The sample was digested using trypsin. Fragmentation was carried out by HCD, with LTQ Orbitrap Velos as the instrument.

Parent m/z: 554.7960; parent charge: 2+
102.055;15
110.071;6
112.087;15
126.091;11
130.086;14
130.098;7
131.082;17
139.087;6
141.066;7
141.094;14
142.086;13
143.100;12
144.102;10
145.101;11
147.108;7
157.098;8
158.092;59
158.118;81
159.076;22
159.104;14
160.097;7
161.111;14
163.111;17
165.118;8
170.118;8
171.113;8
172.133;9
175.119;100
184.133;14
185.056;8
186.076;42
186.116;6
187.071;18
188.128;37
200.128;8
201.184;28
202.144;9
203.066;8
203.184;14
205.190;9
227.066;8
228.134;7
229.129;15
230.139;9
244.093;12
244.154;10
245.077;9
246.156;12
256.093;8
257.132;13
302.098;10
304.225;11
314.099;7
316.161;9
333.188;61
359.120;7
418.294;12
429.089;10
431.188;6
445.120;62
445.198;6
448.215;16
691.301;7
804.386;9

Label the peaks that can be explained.
E immonium 102.055, R-NH3 immonium 112.087, y1-NH3+ 158.092, y1+ 175.119, y2-NH3+ 229.129, internal GGE 244.093, y2+ 246.156, internal GED 302.098, y3-NH3+ 316.161, y3+ 333.188, internal GGED 359.120, b1+ 418.294, y4-NH3+ 431.188, y4+ 448.215, y7+ 691.301

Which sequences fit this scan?
[+304.2054]-LGGEDSAR
P(correct): 0.99